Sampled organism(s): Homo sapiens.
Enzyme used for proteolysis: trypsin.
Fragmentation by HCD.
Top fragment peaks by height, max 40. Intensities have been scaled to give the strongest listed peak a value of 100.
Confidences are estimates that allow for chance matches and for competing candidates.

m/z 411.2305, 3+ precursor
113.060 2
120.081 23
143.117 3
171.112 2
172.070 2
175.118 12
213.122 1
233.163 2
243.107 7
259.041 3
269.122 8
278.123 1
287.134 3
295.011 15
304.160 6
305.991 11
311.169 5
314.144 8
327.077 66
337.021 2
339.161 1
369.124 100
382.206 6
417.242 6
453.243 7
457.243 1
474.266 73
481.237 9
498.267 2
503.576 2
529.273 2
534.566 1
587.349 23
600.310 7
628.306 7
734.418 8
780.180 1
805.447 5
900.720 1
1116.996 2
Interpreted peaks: Imm-F (120.081), int LG-CO (143.117), int LG (171.112), int GN (172.070), y1 (175.118), b3 (243.107), y2-NH3 (287.134), y2 (304.160), b4 (314.144), y3 (417.242), y4-NH3 (457.243), y4 (474.266), b6-NH3 (481.237), b6 (498.267), y5 (587.349), b7-NH3 (628.306), y6 (734.418), y7 (805.447)
Match: AGNALAFLGLER [firm, 99%]
Molecular formula: C55H90N16O16
Theoretical neutral mass: 1230.6721 Da
Bond coverage: 9 of 11
Species: Homo sapiens
Observed mass: 1230.670 Da